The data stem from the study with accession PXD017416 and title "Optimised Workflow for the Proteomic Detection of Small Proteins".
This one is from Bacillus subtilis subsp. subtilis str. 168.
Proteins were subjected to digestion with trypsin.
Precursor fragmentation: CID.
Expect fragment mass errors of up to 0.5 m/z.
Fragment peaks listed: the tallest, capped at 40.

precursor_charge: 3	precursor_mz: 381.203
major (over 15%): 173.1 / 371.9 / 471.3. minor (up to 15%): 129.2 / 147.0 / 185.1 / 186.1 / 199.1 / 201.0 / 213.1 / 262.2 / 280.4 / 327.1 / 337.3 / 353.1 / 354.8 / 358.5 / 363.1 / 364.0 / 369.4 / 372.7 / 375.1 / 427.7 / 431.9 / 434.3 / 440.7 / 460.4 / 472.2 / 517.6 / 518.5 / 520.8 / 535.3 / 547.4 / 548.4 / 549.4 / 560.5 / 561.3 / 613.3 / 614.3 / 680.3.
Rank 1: TVSVAHIGDSR
Reliability: 99%
Runners-up: none close
Mods: none; Molecular formula: C47H80N16O17; Intensity explained: 56%; Protein: Protein phosphatase PrpC (prpC, O34779); Residues: 113-123; Organism: Bacillus subtilis; Observed mass: 1140.587 Da; Residues whose order the peaks leave open: T1-V2, S3-H6, G8-D9, S10-R11
Ions assigned: [(173.1, "a2"), (201.0, "b2"), (262.2, "y2"), (354.8, "b7 2+"), (434.3, "y4"), (471.3, "y9 2+"), (547.4, "y5")]